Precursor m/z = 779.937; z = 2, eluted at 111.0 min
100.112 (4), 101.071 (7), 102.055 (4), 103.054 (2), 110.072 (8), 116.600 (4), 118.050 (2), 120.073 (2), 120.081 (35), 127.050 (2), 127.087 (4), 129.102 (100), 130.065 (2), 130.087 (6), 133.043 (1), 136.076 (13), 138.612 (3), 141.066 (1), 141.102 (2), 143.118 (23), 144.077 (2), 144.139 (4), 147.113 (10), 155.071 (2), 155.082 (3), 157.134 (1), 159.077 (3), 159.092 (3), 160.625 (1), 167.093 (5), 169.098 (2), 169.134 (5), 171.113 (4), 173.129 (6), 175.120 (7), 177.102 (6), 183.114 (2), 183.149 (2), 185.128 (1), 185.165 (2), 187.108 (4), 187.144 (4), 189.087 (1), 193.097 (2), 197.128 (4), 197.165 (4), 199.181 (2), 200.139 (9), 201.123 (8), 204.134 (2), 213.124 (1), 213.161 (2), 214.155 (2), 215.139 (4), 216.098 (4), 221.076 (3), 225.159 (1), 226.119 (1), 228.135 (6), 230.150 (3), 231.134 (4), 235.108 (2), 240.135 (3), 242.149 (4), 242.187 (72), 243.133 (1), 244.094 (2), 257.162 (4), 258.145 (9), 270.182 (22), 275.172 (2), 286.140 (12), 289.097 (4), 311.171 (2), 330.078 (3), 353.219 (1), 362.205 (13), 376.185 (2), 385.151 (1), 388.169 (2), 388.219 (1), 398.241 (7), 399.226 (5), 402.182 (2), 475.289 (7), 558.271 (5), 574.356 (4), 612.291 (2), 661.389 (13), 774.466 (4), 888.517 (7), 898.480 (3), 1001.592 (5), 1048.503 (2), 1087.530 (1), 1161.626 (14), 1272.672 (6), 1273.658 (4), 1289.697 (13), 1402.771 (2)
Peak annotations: 101.071: immonium Q, 129.102: a1, 130.087: y1-17, 133.043: immonium C(cam), 147.113: y1, 169.098: internal SV-18, 173.129: internal IS-28, 183.114: internal IS-18, 185.165: internal VL-28, 187.108: internal SV, 200.139: internal LN-28, 201.123: internal IS, 213.161: internal VL, 214.155: internal LQ-28, 216.098: internal SQ, 228.135: internal LN, 242.149: internal LQ, 242.187: a2, 257.162: y2-18, 258.145: y2-17, 270.182: b2, 275.172: y2, 289.097: internal QC[+57.0215], 362.205: y3, 398.241: b3, 402.182: internal LQC[+57.0215], 475.289: y4, 558.271: b4, 574.356: y5, 661.389: y6, 774.466: y7, 888.517: y8, 898.480: b7, 1001.592: y9, 1161.626: y10, 1272.672: y11-17, 1289.697: y11, 1402.771: y12
Best hit: [+57.0215]-VLQC[+57.0215]LNISVLSQK
Certainty: 85%
Runners-up: something unlisted (confidence 15%)
PTMs: carbamidomethylation on the N-terminus and carbamidomethylation on C4 | Monoisotopic mass: 1557.8549 Da | Bonds covered: 12 of 12 | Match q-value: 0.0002 | From protein: Kallikrein-5 (KLK5, Q9Y337) | Position in protein: 203-215 | Order taken from the database: none

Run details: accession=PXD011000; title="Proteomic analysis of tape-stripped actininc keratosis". Species: Homo sapiens. Recorded for this sample: material: skin stratum corneum (tape strip); clinical group: actinic keratosis lesion. Digest: trypsin. Data were collected with HCD fragmentation on Q Exactive.